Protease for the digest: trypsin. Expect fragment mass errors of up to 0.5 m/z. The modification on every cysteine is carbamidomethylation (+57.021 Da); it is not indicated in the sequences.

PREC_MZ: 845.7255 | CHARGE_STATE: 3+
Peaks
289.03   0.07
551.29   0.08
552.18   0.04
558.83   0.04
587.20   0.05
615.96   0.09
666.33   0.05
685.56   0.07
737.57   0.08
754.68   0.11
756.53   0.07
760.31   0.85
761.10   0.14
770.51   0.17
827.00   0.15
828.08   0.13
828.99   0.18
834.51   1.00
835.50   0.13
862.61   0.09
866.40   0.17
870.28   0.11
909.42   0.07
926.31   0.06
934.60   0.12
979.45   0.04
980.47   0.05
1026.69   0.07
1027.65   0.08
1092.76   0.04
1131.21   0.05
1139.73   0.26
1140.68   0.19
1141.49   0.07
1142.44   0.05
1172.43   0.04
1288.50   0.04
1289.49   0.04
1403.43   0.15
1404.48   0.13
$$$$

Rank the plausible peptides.
QEPQGQEHQGGENHLAENTLYR, probability 99%

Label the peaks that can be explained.
- 551.29: b10-18^2+ or b15-18^3+
- 558.83: y9^2+
- 615.96: y10^2+
- 666.33: y5
- 737.57: y13^2+
- 760.31: y20^3+
- 866.40: y7
- 870.28: y15^2+
- 934.60: y16^2+
- 979.45: y8
- 1139.73: y20^2+
- 1288.50: b12-17